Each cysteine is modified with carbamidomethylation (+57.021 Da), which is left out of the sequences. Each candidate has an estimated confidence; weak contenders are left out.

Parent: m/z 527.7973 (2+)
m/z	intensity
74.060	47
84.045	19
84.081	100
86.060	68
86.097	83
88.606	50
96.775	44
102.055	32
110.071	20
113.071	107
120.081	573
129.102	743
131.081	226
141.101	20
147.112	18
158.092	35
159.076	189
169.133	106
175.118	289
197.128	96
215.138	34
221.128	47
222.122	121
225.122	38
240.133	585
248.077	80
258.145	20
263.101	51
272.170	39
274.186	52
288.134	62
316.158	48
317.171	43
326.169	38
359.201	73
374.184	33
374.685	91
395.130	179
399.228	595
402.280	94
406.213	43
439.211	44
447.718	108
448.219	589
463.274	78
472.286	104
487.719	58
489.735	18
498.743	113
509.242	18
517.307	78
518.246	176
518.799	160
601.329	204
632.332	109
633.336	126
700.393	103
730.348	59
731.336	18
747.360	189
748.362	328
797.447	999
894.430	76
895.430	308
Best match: EKPVELSPR, probability 99%
Modified residues: none
Chemical formula: C46H79N13O15
Explained intensity: 37%
Bond coverage: 8 of 8
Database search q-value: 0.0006
Neutral mass: 1053.580 Da
Stretches of unproven order: none
Assignments: 797.447 [y7], 399.228 [y7++], 240.133 [b2-H2O], 175.118 [y1], 601.329 [y5], 472.286 [y4], 700.393 [y6], 84.081 [immonium K-NH3], 86.097 [immonium L/I], 463.274 [y8++], 359.201 [y3], 272.170 [y2], 326.169 [internal PVE], 158.092 [y1-NH3], 102.055 [a1], 258.145 [b2], 84.045 [immonium E-H2O]

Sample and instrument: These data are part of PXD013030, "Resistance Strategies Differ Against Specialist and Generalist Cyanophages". The sample: organism: Synechococcus; treatment: cyanophage infection. Proteins were subjected to digestion with trypsin. For these measurements the instrument was Q Exactive and fragmentation was done by HCD.